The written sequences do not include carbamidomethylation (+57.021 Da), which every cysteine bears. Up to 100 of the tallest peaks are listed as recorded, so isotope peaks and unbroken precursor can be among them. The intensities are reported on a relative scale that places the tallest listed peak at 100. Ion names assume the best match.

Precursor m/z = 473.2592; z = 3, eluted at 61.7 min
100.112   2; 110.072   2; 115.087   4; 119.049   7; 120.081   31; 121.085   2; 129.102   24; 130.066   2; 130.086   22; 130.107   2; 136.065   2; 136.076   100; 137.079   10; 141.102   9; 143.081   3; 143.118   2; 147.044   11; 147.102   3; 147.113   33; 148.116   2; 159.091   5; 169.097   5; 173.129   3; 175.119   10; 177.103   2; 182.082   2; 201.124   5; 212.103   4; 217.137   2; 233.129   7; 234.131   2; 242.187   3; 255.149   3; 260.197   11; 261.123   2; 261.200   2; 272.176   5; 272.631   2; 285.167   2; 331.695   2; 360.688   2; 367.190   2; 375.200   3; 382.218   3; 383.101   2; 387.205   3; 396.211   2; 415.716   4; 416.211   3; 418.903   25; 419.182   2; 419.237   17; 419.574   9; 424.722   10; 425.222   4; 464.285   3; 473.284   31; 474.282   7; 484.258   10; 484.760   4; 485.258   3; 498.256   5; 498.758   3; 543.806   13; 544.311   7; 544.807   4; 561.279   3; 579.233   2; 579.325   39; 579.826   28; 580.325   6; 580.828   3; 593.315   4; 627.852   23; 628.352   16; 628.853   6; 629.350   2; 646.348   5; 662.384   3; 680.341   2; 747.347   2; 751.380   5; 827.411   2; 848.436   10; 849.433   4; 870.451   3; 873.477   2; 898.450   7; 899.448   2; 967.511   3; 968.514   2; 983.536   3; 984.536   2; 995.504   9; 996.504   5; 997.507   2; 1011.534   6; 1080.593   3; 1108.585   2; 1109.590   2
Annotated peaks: y1 (147.113); y2 (260.197); y4 (464.285); y6 (662.384); y6(2+) (331.695); y8 (873.477); y10(2+) (543.806); y11(2+) (579.325); y12(2+) (627.852); y12(3+) (418.903); b2 (261.123); y1-H2O (129.102); y1-NH3 (130.086); y2-H2O (242.187); a2 (233.129); internal-PA-CO (141.102); internal-PA (169.097); internal-PN (212.103); internal-AGR (285.167); internal-PAGR (382.218); internal-GRPN (425.222); internal-PAGRPN (593.315); immonium F (120.081); immonium Y (136.076); immonium F 13C (121.085); y1-H2O 13C (130.107); immonium Y 13C (137.079); y1 13C (148.116); a2 13C (234.131); y2 13C (261.200); y12(3+) 13C (419.237); y12(3+) 13C2 (419.574); y10(2+) 13C (544.311); y10(2+) 13C2 (544.807); y11(2+) 13C (579.826); y11(2+) 13C2 (580.325); y11(2+) 13C3 (580.828); y12(2+) 13C (628.352); y12(2+) 13C2 (628.853); y12(2+) 13C3 (629.350)
Best candidate: YPAGRPNPTGFLK (prob. 0.99)
Chemical formula: C66H100N18O17
Error: +3.1 ppm
Matched intensity: 66%
Protein's organism: Chlamydomonas reinhardtii
Measured neutral mass: 1416.756 Da
Residues the ladder does not order: G4-R5, P6-N7, P8-T9, G10-F11

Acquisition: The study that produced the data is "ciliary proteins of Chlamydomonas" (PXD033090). Species: Chlamydomonas reinhardtii. Conditions of this sample: strain: 21gr (CC-1690, mt+); genotype: wild type; material: cilia. Protein digestion was performed with trypsin. The mass spectrometer used was Q Exactive HF, with HCD as the fragmentation method.